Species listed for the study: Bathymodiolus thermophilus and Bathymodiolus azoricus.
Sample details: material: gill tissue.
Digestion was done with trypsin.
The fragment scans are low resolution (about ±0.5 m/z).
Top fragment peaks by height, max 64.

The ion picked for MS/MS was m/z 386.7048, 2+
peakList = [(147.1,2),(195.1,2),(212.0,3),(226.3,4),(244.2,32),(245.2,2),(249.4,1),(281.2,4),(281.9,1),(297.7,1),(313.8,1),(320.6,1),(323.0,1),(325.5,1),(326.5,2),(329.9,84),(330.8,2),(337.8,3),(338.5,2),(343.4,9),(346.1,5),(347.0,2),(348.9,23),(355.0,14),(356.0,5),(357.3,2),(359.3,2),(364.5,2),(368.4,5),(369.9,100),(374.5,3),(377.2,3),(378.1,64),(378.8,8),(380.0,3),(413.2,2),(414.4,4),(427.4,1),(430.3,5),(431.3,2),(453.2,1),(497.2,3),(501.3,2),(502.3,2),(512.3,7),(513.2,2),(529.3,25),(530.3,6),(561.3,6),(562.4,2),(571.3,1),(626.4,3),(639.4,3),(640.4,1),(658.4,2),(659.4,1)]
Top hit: NPM[Oxidation]AVPK (99%)
Molecular formula: C33H57N9O10S; Precursor error: +0.2 ppm; Bonds covered: 6 of 6; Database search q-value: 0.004; Precursor neutral mass: 771.395 Da
Peak assignments:
m/z 147.1: y1
m/z 226.3: y2-H2O
m/z 244.2: y2
m/z 281.2: y5++
m/z 329.9: y6++
m/z 343.4: y3
m/z 378.1: p-H2O++
m/z 413.2: b4-NH3
m/z 414.4: y4
m/z 430.3: b4
m/z 431.3: b4 13C
m/z 512.3: b5-NH3
m/z 513.2: b5-NH3 13C
m/z 529.3: b5
m/z 530.3: b5 13C
m/z 626.4: b6
m/z 658.4: y6
m/z 659.4: y6 13C